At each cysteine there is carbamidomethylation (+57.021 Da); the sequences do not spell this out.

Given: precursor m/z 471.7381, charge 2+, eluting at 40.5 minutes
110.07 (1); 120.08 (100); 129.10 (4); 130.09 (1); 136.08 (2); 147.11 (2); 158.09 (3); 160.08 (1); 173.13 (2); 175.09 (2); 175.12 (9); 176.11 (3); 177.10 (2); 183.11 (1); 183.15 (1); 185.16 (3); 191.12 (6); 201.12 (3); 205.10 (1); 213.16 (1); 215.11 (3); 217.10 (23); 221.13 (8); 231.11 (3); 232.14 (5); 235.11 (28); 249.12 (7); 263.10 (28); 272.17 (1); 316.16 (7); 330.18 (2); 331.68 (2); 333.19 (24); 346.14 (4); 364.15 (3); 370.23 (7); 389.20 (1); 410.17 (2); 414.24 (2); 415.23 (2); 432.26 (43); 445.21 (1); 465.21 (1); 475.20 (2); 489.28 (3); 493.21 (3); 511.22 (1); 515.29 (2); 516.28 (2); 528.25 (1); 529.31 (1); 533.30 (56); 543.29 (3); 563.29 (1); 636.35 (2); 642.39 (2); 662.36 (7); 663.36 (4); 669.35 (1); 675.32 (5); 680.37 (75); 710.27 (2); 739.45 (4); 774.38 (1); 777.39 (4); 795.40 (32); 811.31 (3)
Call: FDFTVTGR
Est. probability: 0.99
Calculated mass: 941.4607 Da
Precursor error: +1.0 ppm
Backbone bonds with an ion: 7 of 7
Source protein: Methyl-CpG-binding protein 2 (MECP2, P51608)
Protein's organism: Homo sapiens
Neutral mass: 941.462 Da
What each peak is: immonium F at 120.08, y(1)-NH3 at 158.09, int TV-CO at 173.13, y(1) at 175.12, int TV-H2O at 183.11, int TV at 201.12, y(2)-NH3 at 215.11, int FT-CO at 221.13, int FT-H2O at 231.11, y(2) at 232.14, a(2) at 235.11, int FT at 249.12, b(2) at 263.10, y(3)-NH3 at 316.16, y(6)-H2O++ at 331.68, y(3) at 333.19, int DFT-H2O at 346.14, int DFT at 364.15, y(7)-H2O++ at 389.20, b(3) at 410.17, y(4)-H2O at 414.24, y(4)-NH3 at 415.23, y(4) at 432.26, b(4)-H2O at 493.21, b(4) at 511.22, y(5)-H2O at 515.29, y(5)-NH3 at 516.28, y(5) at 533.30, y(6)-H2O at 662.36, y(6) at 680.37, y(7)-H2O at 777.39, y(7) at 795.40

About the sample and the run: Sample species: Homo sapiens. The method of fragmentation was HCD.